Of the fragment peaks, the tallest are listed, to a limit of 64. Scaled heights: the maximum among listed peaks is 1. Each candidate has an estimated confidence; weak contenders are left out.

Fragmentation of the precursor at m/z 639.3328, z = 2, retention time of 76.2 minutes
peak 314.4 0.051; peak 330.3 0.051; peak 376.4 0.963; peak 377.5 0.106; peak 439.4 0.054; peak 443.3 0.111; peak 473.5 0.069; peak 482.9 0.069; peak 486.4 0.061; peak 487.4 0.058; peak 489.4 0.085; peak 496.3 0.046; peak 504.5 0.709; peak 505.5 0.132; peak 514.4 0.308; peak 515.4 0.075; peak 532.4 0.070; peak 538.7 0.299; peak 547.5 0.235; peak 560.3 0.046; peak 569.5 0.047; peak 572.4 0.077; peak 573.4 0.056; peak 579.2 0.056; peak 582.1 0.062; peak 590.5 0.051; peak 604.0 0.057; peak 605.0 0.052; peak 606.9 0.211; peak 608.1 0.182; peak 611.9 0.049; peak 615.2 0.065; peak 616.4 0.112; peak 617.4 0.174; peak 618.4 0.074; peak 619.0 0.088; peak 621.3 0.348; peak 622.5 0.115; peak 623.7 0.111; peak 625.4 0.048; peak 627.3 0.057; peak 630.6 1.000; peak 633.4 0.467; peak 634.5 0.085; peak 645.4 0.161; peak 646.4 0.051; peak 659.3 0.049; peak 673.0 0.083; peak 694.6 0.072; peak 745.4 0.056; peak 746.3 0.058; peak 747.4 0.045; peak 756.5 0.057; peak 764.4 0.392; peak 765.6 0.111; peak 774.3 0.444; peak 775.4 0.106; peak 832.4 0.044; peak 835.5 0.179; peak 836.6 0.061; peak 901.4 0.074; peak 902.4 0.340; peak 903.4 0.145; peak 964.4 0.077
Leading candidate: ALEEAMEQK[TMT6plex]
P(correct): 99%
Elemental formula: C51[13C]4H93N12[15N]O19S; Theoretical neutral mass: 1276.6536 Da; Error: -2.0 ppm; Matched intensity: 68%; Bond coverage: 7 of 8; Species: Mus musculus; Measured neutral mass: 1276.651 Da
Peak identities: b3 = 314.4; y1 = 376.4; y1 iso1 = 377.5; b4 = 443.3; y2-H2O = 486.4; b5-H2O = 496.3; y2 = 504.5; y2 iso1 = 505.5; b5 = 514.4; b5 iso1 = 515.4; y7++ = 547.5; y3-NH3 = 616.4; a6 = 617.4; b6-H2O = 627.3; precursor-H2O++ = 630.6; y3 = 633.4; y3 iso1 = 634.5; b6 = 645.4; b6 iso1 = 646.4; b7-H2O = 756.5; y4 = 764.4; y4 iso1 = 765.6; b7 = 774.3; b7 iso1 = 775.4; y5 = 835.5; y5 iso1 = 836.6; b8 = 902.4; b8 iso1 = 903.4

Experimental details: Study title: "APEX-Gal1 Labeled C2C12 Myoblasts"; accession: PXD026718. Species sampled: Mus musculus. Conditions of this sample: strain: C2C12; material: myoblast cells; treatment: APEX-galectin-1 proximity labeling; extract: streptavidin enrichment of biotinylated proteins. The proteins were cleaved with trypsin. Data were collected with CID fragmentation on Orbitrap Fusion. Low-resolution MS/MS; allow 0.5 m/z on fragment masses.